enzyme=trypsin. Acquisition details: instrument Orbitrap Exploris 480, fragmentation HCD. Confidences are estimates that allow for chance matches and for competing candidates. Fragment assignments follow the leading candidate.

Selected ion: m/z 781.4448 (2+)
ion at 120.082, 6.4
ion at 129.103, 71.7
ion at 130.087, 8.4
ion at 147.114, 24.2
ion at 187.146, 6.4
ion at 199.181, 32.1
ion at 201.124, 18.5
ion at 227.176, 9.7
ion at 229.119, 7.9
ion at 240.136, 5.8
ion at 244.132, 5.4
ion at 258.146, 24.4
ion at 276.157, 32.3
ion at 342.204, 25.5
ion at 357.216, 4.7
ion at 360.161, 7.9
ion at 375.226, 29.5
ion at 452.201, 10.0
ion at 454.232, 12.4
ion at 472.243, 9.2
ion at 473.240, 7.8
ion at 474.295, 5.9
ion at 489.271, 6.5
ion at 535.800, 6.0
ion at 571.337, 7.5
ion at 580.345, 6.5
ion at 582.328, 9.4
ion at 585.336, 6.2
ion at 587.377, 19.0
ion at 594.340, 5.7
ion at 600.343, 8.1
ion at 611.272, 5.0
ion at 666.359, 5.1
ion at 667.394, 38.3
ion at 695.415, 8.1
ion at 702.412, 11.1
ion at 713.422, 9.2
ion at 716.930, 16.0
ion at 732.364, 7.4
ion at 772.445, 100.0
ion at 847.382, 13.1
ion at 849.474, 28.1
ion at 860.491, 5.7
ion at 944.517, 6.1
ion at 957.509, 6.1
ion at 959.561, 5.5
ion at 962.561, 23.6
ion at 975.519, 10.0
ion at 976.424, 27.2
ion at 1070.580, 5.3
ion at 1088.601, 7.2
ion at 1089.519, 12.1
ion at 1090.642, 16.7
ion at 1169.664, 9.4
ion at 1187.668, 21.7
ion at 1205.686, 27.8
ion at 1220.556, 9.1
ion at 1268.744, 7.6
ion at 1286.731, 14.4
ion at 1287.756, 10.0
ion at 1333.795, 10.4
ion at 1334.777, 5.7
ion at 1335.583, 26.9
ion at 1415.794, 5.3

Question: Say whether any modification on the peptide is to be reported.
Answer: Nope.

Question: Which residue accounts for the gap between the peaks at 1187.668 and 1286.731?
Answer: The gap is 99.063, which matches valine (V), residue mass 99.068.

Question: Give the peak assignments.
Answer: [(147.114, "y(1)"), (276.157, "y(2)"), (375.226, "y(3)"), (474.295, "y(4)"), (587.377, "y(5)"), (702.412, "y(6)"), (849.474, "y(7)"), (962.561, "y(8)"), (1205.686, "y(10)"), (667.394, "y(11)++"), (716.930, "y(12)++"), (229.119, "b(2)"), (357.216, "b(3)"), (472.243, "b(4)"), (600.343, "b(5)"), (713.422, "b(6)"), (860.491, "b(7)"), (975.519, "b(8)"), (1088.601, "b(9)"), (1187.668, "b(10)"), (594.340, "b(10)++"), (1286.731, "b(11)"), (1415.794, "b(12)"), (129.103, "y(1)-H2O"), (130.087, "y(1)-NH3"), (258.146, "y(2)-H2O"), (454.232, "b(4)-H2O"), (582.328, "b(5)-H2O"), (695.415, "b(6)-H2O"), (957.509, "b(8)-H2O"), (535.800, "b(9)-H2O++"), (1169.664, "b(10)-H2O"), (585.336, "b(10)-H2O++"), (1268.744, "b(11)-H2O"), (201.124, "a(2)"), (772.445, "precursor-H2O++"), (244.132, "KD internal"), (120.082, "imm(F)")]

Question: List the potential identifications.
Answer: EVKDKIFDLVVEK
Est. probability: 90%
Close rivals: none
Looks chimeric with: LIDMLEDNEDVQK [z=2] - b(2) 227.176, b(3) 342.204, y(4) 489.271, y(7) 847.382, y(8) 976.424, y(10) 1220.556, y(11) 1335.583